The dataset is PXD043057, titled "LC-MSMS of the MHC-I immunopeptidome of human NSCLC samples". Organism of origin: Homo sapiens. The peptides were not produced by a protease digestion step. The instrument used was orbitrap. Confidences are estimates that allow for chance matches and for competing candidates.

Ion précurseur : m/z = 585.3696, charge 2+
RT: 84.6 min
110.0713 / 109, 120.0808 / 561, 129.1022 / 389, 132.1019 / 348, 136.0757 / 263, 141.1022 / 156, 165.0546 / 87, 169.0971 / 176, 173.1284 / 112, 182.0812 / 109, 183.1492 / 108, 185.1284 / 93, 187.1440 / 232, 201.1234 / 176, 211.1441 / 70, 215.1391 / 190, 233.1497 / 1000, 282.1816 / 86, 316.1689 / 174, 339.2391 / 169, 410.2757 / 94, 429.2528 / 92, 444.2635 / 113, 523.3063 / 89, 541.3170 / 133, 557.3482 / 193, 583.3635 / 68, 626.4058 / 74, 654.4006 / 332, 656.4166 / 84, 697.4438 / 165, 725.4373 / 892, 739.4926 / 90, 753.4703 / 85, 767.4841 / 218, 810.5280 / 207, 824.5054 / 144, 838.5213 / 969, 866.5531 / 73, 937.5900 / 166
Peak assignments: 132.1019: y1; 141.1022: a2; 169.0971: b2; 173.1284: VT-28 internal; 183.1492: PL-28 internal; 185.1284: LA internal; 201.1234: VT internal; 211.1441: PL internal; 215.1391: y2-18; 233.1497: y2; 282.1816: b3; 316.1689: MLA internal; 339.2391: PLK internal; 410.2757: b4; 429.2528: MLAL internal; 444.2635: KMLA internal; 523.3063: b5-18; 541.3170: b5; 583.3635: PLKML internal; 626.4058: a6; 654.4006: b6; 697.4438: a7; 725.4373: b7; 810.5280: a8; 838.5213: b8; 937.5900: b9
Peptide: APLKMLALVTL
Confidence: near certain, 99%
Mods: none; Elemental formula: C55H100N12O13S; Mass error: -0.6 ppm; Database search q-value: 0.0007; Source protein: C-C motif chemokine 17 (CCL17, Q92583); Observed mass: 1168.725 Da; Residues the ladder does not order: A1-P2